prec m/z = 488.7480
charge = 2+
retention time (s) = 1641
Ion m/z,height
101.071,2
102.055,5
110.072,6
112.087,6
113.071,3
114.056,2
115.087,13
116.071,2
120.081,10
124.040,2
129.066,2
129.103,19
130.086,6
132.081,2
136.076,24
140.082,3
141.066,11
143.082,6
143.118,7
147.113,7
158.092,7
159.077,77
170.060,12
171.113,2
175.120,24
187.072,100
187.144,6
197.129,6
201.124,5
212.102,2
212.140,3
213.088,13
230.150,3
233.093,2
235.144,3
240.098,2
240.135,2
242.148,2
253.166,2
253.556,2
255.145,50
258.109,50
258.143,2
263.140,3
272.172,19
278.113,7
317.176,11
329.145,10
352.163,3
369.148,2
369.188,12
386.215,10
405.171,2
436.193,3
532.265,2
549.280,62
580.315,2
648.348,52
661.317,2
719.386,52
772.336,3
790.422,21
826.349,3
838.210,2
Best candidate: DAAAVYNPR
Posterior probability: 0.99
Not ruled out: none found
Mods: none; Elemental formula: C42H65N13O14; Precursor mass error: +4.1 ppm; Matched intensity: 78%; Bonds covered: 7 of 8; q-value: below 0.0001; Neutral mass: 975.481 Da
Peak identities: R-NH3 immonium 112.087, internal AA-CO 115.087, Y immonium 136.076, internal AA 143.082, internal AV-CO 143.118, y_1-NH3+ 158.092, a_2+ 159.077, internal AV 171.113, y_1+ 175.120, b_2+ 187.072, internal NP 212.102, internal VY-CO 235.144, b_3-H2O+ 240.098, internal AAV 242.148, y_2-NH3+ 255.145, b_3+ 258.109, internal VY 263.140, y_2+ 272.172, internal YN 278.113, b_4+ 329.145, y_3-NH3+ 369.188, y_3+ 386.215, y_4+ 549.280, y_5+ 648.348, y_6+ 719.386, y_7+ 790.422

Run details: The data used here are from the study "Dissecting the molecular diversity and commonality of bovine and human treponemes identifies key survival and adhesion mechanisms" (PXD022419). Sample details: material: cell pellet. The enzyme used for digestion was trypsin. Data were collected on Q Exactive.